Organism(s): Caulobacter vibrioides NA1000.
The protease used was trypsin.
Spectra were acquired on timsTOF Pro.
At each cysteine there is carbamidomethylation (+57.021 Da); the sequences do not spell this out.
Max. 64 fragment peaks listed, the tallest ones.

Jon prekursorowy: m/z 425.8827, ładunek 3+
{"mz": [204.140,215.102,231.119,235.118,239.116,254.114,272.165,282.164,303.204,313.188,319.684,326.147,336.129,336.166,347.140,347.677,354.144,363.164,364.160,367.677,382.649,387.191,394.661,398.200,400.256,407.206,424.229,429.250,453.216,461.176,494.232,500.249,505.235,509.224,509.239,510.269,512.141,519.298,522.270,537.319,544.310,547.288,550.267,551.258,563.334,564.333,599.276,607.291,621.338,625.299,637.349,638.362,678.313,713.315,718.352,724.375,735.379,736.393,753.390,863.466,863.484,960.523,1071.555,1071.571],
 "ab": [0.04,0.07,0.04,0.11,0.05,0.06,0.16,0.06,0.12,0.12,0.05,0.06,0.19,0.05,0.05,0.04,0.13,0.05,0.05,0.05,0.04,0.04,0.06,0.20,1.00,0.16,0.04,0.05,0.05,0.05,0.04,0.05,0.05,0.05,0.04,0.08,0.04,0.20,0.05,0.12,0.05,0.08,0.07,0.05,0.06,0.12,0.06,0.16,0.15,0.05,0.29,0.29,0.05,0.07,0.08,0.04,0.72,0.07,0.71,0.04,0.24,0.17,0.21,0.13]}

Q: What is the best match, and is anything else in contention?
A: GEEPKGDYKPR
Probability: 0.98

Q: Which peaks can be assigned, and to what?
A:
735.379 y6
1071.555 y9-H2O
960.523 y8
718.352 y6-NH3
713.315 b7
282.164 y4++
563.334 y4
551.258 b10++
863.466 y7
494.232 b9-NH3++